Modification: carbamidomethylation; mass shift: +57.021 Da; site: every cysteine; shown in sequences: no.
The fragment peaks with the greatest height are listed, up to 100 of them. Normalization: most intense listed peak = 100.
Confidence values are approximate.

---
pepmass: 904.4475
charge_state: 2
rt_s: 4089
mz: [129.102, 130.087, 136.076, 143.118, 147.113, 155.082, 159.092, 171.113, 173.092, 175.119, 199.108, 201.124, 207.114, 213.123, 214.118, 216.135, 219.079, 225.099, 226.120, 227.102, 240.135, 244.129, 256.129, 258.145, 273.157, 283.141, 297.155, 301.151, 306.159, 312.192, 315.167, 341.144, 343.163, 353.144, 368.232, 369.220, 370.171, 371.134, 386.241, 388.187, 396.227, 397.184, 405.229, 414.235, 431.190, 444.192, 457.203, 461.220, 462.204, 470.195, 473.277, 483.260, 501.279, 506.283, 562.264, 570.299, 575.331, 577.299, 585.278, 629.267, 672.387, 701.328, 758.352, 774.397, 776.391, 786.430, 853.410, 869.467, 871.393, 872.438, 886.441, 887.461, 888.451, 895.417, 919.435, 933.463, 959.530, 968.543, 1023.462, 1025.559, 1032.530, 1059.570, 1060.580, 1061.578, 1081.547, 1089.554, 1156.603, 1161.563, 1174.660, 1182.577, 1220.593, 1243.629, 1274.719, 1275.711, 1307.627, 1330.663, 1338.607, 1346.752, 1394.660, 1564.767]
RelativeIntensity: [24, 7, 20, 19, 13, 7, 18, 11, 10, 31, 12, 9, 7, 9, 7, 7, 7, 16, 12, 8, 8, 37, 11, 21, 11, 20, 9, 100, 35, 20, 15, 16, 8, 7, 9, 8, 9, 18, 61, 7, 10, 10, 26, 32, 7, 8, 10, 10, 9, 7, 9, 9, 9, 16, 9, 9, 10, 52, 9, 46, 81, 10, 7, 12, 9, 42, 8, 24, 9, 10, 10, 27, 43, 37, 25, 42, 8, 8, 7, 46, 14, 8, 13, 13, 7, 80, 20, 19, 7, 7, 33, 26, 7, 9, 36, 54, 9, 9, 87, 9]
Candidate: SGVGISSMGVM[+15.9949]NPGLVMR
Estimated probability: 0.99
Next best: -
Calculated monoisotopic mass: 1806.8790 Da
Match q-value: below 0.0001
Species: Ectocarpus siliculosus
Precursor neutral mass: 1806.880 Da
Order not shown by the fragments: S1-V3, G14-L15
Marked peaks:
175.119	y1
306.159	y2
405.229	y3
575.331	y5
672.387	y6
786.430	y7
933.463	y8
1032.530	y9
1089.554	y10
1220.593	y11
1307.627	y12
1394.660	y13
1564.767	y15
244.129	b3
301.151	b4
414.235	b5
869.467	y8-CH4SO
1025.559	y10-CH4SO
1156.603	y11-CH4SO
1243.629	y12-CH4SO
1330.663	y13-CH4SO
226.120	b3-H2O
283.141	b4-H2O
396.227	b5-H2O
483.260	b6-H2O
701.328	b8-H2O
758.352	b9-H2O
216.135	a3
273.157	a4
386.241	a5
143.118	int GI-CO
155.082	int PG
171.113	int GI
201.124	int IS
214.118	int GVG
219.079	int SM
240.135	int GIS-H2O
258.145	int GIS
Probable co-eluting peptide: TAAAM[+15.9949]ATLTALGAAAEVEK (2+), giving y1 147.113, b2 173.092, b4 315.167, b5 462.204, y8 774.397, y11 1059.570

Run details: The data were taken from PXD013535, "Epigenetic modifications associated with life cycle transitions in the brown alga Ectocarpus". Origin (species): Ectocarpus siliculosus. Conditions of this sample: strain: Ec32; material: histones from isolated nuclei; extract: acid-extracted histones, SDS-PAGE gel band, protease digest. Digest: trypsin. Spectra were recorded on Q Exactive HF-X using HCD fragmentation.